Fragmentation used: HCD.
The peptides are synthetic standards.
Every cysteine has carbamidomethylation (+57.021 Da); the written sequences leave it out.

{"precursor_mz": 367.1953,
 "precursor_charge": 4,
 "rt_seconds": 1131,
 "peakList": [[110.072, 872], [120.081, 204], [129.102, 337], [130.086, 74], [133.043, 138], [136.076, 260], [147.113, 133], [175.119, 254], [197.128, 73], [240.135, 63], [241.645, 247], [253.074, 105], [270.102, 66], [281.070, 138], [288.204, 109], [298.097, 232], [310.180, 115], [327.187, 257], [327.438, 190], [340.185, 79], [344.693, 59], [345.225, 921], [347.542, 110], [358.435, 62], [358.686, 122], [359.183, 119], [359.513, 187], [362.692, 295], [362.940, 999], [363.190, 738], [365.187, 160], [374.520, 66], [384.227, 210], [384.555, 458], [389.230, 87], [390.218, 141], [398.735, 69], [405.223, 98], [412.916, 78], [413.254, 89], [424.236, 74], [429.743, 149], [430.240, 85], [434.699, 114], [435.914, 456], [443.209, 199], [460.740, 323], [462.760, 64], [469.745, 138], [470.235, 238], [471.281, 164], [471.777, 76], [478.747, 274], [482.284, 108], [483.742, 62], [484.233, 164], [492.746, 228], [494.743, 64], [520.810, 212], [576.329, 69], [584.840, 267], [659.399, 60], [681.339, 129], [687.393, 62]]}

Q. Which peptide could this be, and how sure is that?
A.
* CHQVFRGVHGLR (prob. 99%)

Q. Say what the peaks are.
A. 362.94 = parent-NH3^4, 345.23 = y3, 110.07 = immonium H, 363.19 = parent-NH3^4+i, 435.91 = y11^3, 362.69 = parent-H2O^4, 584.84 = y10^2, 327.19 = y11^4, 175.12 = y1, 241.65 = y4^2, 298.10 = b2, 492.75 = b8^2, 520.81 = y9^2, 120.08 = immonium F, 443.21 = b7^2, 327.44 = y11^4+i, 471.28 = y8^2, 484.23 = b8-NH3^2, 133.04 = a1, 434.70 = b7-NH3^2, 347.54 = y9^3, 288.20 = y2, 482.28 = y4, 389.23 = y7-NH3^2, 576.33 = y10-NH3^2, 374.52 = b9^3, 270.10 = a2, 462.76 = y8-NH3^2, 483.74 = b8-H2O^2